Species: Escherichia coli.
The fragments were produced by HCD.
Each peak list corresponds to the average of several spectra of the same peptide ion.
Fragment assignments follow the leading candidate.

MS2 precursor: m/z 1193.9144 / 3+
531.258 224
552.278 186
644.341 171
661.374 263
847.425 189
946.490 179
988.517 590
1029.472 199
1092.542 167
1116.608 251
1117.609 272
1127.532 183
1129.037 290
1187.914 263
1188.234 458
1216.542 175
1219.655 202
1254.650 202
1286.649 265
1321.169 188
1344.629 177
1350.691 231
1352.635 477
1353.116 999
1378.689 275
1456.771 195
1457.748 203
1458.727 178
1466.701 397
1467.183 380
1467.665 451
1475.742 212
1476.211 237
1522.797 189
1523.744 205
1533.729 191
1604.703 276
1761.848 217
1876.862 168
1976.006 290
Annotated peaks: y19(2+) = 988.52, precursor-NH3(3+) = 1188.23, b14 = 1467.67, y28-H2O(2+) = 1466.70, y28-NH3(2+) = 1467.18, y19 = 1976.01, b15 = 1604.70, y26(2+) = 1378.69, precursor-H2O(3+) = 1187.91, y12 = 1350.69, y28(2+) = 1475.74, y11 = 1219.66, b20(2+) = 1029.47, y14 = 1522.80, y25(2+) = 1321.17, b24(2+) = 1216.54, y21(2+) = 1092.54
Peptide: SLEANN(+0.98)GHDGTWIAHPGLADTAMAVFNDILGSRK (prob. 80%) / SLEAN(+0.98)NGHDGTWIAHPGLADTAMAVFNDILGSRK (prob. 10%)
Source protein: Malate synthase A (aceB, P08997)